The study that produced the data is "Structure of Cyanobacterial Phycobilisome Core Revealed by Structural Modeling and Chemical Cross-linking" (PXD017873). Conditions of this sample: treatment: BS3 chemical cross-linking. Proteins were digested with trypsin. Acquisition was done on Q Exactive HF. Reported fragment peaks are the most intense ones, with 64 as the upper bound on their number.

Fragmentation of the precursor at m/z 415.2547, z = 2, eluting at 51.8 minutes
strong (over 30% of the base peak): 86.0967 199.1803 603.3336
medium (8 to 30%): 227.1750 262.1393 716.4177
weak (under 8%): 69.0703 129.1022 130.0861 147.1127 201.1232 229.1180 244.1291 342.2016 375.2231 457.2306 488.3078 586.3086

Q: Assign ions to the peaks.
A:
86.0967	imm. L/I
129.1022	y(1)-H2O
130.0861	y(1)-NH3
147.1127	y(1)
199.1803	a(2)
201.1232	int(LD-CO)
227.1750	b(2)
229.1180	int(LD)
244.1291	y(2)-H2O
262.1393	y(2)
342.2016	b(3)
375.2231	y(3)
457.2306	int(DLLD)
488.3078	y(4)
586.3086	y(5)-NH3
603.3336	y(5)
716.4177	y(6)

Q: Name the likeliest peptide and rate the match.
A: ILDLLDK
Chance of being right: 98%
Other contenders: n/a

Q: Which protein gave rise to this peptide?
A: Sll1306 protein (sll1306, P73597), residues 99 to 105; it is shared, with other genes numbering 1.

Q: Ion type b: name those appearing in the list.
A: b2 and b3.

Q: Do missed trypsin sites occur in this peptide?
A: There are none.

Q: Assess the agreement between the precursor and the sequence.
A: A theoretical m/z of 415.2551 puts the error at -1.0 ppm.